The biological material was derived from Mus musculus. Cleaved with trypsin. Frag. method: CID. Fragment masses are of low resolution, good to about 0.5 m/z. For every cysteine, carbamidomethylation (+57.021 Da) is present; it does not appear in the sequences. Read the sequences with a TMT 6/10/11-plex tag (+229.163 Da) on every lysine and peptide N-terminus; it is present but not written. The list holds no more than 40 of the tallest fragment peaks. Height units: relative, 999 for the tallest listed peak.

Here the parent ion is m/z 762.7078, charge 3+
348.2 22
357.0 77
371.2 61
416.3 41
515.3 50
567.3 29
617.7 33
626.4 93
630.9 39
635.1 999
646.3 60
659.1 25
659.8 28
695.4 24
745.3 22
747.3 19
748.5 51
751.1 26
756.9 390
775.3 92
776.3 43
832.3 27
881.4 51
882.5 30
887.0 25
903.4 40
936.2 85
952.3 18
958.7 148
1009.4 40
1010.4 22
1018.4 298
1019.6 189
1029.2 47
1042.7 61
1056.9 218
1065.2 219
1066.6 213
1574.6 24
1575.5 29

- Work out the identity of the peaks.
  y(3) +PVR (371.2), y(6)²⁺ +QGR (357.0), y(12)²⁺ (635.1), y(18)²⁺ (936.2), b(2) +GE (416.3), b(3) +V (515.3), b(4) +M (646.3), b(5) +E (775.3), b(6) +G (832.3), b(7) +A (903.4), b(8) +D (1018.4), b(10)²⁺ +NQ (630.9), b(11)²⁺ +G (659.1), b(14) +AGE (1574.6), b(17)²⁺ +QGR (958.7), b(19)²⁺ +PV (1056.9), y(5)-NH3 (567.3), y(8)-NH3 (881.4), y(10)-NH3 (1009.4), b(5) iso1 (776.3), y(8)-NH3 iso1 (882.5), y(10)-NH3 iso1 (1010.4)

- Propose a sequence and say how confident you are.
  #1 GEVMEGADNQGAGEQGRPVR (secure, 99%)

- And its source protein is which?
  Y-box-binding protein 1 (Ybx1, P62960), residues 213 to 232.